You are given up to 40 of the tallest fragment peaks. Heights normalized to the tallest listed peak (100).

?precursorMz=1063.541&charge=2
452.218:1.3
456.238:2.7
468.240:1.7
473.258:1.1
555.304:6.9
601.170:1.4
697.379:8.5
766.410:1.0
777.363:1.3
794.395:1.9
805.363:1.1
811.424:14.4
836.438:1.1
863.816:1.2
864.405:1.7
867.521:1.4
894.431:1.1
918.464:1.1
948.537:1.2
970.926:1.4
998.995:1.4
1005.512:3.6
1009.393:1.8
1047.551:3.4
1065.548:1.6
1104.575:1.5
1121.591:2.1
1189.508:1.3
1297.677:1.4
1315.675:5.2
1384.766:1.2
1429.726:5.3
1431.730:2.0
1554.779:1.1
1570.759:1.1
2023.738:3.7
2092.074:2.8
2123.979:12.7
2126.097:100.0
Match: VNEIVAANPNVSIDDLVSTR
Confidence: highly likely, 90%
Modified residues: none | Molecular formula: C90H152N26O33 | Calculated mass: 2125.1015 Da | Share of listed intensity explained: 75% | Bonds covered: 7 of 19 | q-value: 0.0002 | Protein match: YAG7-like dimerisation domain-containing protein (PDIGIT_LOCUS4164, A0A9W4XGT7) | Position in protein: 84-103 | Observed mass: 2125.067 Da | Order not fixed by the main ion series: V1-I4, P9-N10, I13-R20
Peak annotations:
b4 456.238
b5 555.304
b7 697.379
b8-NH3 794.395
b8 811.424
y8 918.464
y9 1005.512
y10 1104.575
b11 1121.591
y12-H2O 1297.677
y12 1315.675
y13 1429.726
y15-NH3 1554.779
parent 2126.097

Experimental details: Source organism: Periconia digitata. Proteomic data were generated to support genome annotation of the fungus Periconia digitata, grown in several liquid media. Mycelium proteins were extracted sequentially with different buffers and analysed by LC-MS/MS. Sample details: strain: Y3 (CNCM I-4278); material: mycelium. Protease used: trypsin. The peptides were measured on timsTOF Pro.